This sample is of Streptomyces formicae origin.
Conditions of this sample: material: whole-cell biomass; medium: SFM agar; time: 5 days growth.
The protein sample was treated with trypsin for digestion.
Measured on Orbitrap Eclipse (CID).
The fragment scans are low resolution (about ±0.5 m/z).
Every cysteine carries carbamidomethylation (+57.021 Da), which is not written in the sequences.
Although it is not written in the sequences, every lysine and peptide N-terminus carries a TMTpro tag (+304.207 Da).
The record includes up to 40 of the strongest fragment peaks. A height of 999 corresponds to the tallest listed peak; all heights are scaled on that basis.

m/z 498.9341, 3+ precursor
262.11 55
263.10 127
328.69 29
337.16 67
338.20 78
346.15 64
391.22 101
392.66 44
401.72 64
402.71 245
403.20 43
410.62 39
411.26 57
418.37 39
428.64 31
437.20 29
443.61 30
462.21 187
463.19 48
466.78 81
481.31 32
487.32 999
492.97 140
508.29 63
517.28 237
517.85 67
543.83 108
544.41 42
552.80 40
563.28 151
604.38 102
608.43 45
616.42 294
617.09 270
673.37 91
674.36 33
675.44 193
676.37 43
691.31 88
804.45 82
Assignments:
  262.11 y2+ +SR
  391.22 y3+ +E
  462.21 y4+ +A
  563.28 y5+ +T
  691.31 y6+ +Q
  346.15 y6++
  410.62 y7++ +E
  418.37 b1+ +L
  604.38 b2+ +W
  675.44 b3+ +A
  804.45 b4+ +E
  466.78 b5++ +Q
  517.28 b6++ +T
  552.80 b7++ +A
  673.37 y6-H2O+
  508.29 b6-H2O++
  543.83 b7-H2O++
  492.97 precursor-H2O+++
  463.19 y4+ M+1
  674.36 y6-H2O+ M+1
  676.37 b3+ M+1
Peptide call: LWAEQTAESR
Conf.: 99%
Other possibilities: none
Modified residues: only the fixed ones | Elemental formula: C59[13C]7H104N16[15N]2O21 | Mass error: +0.4 ppm | Intensity explained: 43% | Observed mass: 1493.780 Da